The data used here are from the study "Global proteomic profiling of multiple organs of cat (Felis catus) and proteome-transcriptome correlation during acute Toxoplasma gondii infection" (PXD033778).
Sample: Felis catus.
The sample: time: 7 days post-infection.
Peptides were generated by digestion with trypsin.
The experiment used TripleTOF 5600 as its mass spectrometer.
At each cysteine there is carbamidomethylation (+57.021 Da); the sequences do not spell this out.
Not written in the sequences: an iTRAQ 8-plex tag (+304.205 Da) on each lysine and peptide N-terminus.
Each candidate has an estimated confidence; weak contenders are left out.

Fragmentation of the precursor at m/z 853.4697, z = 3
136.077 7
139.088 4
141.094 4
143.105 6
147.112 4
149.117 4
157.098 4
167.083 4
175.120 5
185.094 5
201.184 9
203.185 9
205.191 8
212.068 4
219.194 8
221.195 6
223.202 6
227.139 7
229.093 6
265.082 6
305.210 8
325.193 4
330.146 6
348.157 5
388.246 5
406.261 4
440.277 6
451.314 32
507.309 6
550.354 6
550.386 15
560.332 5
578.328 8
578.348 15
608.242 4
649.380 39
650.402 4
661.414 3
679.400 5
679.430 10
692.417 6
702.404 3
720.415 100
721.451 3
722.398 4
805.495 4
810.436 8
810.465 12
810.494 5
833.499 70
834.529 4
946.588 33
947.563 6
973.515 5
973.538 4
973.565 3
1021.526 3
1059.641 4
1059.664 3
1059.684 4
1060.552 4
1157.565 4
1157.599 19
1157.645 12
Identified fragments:
451.314: y1+ +K
550.386: y2+ +V
679.430: y3+ +E
810.465: y4+ +M
973.538: y5+ +Y
1060.552: y6+ +S
1157.599: y7+ +P
406.261: b1+ +T
507.309: b2+ +T
578.348: b3+ +A
649.380: b4+ +A
720.415: b5+ +A
833.499: b6+ +I
946.588: b7+ +I
1059.664: b8+ +L
661.414: y3-H2O+
560.332: b3-H2O+
702.404: b5-H2O+
550.354: a3+
692.417: a5+
157.098: internal PS-CO
185.094: internal PS
229.093: internal NN
330.146: internal PSY-H2O
348.157: internal PSY
136.077: immonium Y
305.210: cleaved tag
Best hit: TTAAAIILNNNPSYMEVK
Posterior probability: 0.99
Could also be: -
Molecular formula: C99[13C]14H188N28[15N]2O34S | Cleavages seen: 15 of 17 | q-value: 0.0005 | Source protein: Microsomal triglyceride transfer protein large subunit (MTTP, A0ABI7ZNJ9) | Taxon: Felis catus | Neutral mass: 2557.387 Da | Order not shown by the fragments: none